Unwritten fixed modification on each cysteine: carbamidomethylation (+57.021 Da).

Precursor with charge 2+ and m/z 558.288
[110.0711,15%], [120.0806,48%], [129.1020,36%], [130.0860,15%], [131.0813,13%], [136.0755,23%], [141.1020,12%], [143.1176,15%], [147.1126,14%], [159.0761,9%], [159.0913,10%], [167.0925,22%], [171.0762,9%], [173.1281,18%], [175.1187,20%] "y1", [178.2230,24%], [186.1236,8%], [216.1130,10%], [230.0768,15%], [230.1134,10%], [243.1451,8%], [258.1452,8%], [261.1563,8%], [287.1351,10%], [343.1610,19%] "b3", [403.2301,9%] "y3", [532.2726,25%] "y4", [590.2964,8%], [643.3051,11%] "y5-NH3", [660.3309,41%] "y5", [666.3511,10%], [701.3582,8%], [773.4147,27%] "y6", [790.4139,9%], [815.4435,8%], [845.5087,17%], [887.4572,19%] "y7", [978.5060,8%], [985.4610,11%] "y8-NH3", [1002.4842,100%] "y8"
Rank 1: IN(+0.98)NIQELDR
Confidence: 0.98
PTMs: deamidation on N2
Formula: C46H78N14O18
Calculated monoisotopic mass: 1114.5619 Da
Neutral mass: 1114.561 Da
Order not shown by the fragments: L7-D8

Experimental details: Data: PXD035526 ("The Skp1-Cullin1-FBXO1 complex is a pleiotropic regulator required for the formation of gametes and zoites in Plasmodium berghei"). In terms of species, the sample is from Plasmodium berghei anka. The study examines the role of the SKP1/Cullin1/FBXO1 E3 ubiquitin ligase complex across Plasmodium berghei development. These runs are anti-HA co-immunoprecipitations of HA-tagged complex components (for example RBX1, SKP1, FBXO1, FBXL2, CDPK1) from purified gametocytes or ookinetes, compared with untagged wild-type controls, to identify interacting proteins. The sample: strain: ANKA; extract: anti-HA co-immunoprecipitation.